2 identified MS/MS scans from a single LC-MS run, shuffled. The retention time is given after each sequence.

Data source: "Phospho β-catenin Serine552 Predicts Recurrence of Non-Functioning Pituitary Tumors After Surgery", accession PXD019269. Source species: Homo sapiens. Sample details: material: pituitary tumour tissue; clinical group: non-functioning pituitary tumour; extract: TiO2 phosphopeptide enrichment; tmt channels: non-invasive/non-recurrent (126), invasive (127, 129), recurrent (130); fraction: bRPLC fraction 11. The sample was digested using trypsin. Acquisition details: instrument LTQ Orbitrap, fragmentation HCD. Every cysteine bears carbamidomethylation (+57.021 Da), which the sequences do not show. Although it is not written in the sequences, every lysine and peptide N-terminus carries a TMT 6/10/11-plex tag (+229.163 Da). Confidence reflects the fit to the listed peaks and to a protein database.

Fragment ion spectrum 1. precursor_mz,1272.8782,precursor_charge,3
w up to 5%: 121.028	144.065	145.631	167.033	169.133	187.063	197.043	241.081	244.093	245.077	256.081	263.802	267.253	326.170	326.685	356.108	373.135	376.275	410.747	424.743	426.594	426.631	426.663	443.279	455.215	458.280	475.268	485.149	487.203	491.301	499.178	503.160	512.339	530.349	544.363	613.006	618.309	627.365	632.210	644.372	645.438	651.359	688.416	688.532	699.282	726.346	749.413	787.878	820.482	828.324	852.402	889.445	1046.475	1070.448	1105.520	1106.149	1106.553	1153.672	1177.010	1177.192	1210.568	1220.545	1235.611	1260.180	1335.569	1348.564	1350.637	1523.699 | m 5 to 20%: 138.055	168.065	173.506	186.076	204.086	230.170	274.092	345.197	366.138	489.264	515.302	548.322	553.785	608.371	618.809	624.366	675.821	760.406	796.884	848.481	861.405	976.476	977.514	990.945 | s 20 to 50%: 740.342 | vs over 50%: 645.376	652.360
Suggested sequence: DLGHPVEEEDELESGDQEDEDDESEDPGKD (prob. 0.99)
Peak identities: 645.38 (y4), 652.36 (b4), 740.34 (b11^2), 675.82 (b10^2), 515.30 (b3), 624.37 (a4), 760.41 (y5), 976.48 (y7), 345.20 (b1), 848.48 (b6), 553.79 (b8^2), 230.17 (intact tag), 489.26 (b7^2), 861.41 (b13^2), 977.51 (b7), 548.32 (y3), 796.88 (b12^2), 990.95 (b16^2), 424.74 (b6^2), 245.08 (internal ED), 512.34 (internal PGK), 1220.55 (y9), 699.28 (internal PVEEED), 1105.52 (y8), 458.28 (b2), 889.45 (y6), 1335.57 (y10), 326.69 (b4^2), 627.37 (y4-18), 1350.64 (b10), 749.41 (b5), 618.31 (b9^2), 787.88 (b12-18^2), 326.17 (internal PVE), 1235.61 (b9), 244.09 (internal DQ), 491.30 (y2), 455.22 (internal PVEE), 820.48 (a6), 1177.01 (b19^2), 503.16 (internal EEED), 852.40 (b13-18^2), 487.20 (internal VEEE), 373.14 (internal DQE)
Recorded at 35.9 min

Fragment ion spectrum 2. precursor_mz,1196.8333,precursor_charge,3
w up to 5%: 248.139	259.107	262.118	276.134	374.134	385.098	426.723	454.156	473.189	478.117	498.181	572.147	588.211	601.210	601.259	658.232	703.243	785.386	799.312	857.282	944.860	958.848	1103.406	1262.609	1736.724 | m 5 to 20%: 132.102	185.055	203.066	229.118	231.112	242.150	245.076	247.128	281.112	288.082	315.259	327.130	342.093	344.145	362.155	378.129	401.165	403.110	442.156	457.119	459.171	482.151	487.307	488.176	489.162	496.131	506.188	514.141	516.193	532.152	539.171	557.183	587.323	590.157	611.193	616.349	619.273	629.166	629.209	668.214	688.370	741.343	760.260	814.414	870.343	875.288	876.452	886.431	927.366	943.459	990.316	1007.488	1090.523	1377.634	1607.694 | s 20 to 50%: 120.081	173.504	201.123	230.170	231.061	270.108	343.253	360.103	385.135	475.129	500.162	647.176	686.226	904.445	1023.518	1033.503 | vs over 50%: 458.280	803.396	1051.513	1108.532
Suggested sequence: IN[+0.9840]ETDTFGPGDDDEIQFDDIGDDDEDIDDI (prob. 0.99)
Peak identities: 458.28 (b2), 1051.51 (b7), 1108.53 (b8), 803.40 (b5), 904.45 (b6), 231.06 (internal DD), 120.08 (Imm-F), 1033.50 (b7-18), 343.25 (b1), 1023.52 (a7), 500.16 (internal PGDDD), 385.14 (internal PGDD), 360.10 (internal DDE), 270.11 (internal PGD), 230.17 (intact tag), 475.13 (internal DDDE), 229.12 (y2-18), 344.15 (y3-18), 247.13 (y2), 587.32 (b3), 203.07 (internal DD-28), 245.08 (internal N[+0.9840]E), 132.10 (y1), 886.43 (b6-18), 403.11 (internal GDDD), 327.13 (internal GPGD), 378.13 (internal FDD), 242.15 (internal IQ), 688.37 (b4), 315.26 (a1), 876.45 (a6), 506.19 (internal QFDD), 362.16 (y3), 1090.52 (b8-18), 1377.63 (b11), 342.09 (internal DDE-18), 401.17 (internal DDIG), 459.17 (internal DIDD), 1607.69 (b13), 288.08 (internal GDD), 1262.61 (b10), 248.14 (internal QF-28), 1736.72 (b14), 276.13 (internal QF), 1103.41 (y10-18), 785.39 (b5-18), 473.19 (internal DDEI)
Recorded at 74.7 min